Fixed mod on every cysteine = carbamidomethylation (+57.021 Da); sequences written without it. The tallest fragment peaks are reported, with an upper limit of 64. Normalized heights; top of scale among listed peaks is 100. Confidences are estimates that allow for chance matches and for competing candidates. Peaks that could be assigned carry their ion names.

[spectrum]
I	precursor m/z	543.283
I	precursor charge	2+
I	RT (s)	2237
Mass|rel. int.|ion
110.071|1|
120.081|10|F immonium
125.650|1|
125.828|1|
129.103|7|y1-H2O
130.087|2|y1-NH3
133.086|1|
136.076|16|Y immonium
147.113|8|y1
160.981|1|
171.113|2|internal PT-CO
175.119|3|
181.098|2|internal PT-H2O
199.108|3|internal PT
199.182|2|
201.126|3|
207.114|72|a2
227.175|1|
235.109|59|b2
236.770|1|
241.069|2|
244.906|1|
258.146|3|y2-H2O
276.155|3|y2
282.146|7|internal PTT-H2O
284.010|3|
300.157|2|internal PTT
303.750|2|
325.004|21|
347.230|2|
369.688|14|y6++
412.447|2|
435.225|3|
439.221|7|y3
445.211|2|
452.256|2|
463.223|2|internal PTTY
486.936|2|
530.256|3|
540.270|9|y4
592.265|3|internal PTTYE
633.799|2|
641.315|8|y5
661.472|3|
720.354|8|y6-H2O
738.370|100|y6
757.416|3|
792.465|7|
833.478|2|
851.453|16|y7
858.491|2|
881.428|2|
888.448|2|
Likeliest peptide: SFIPTTYEK (0.99)
PTMs: none
Bond coverage: 7 of 8
Organism: Homo sapiens

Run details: The sample under study is from Homo sapiens. The peptide ions were fragmented by HCD.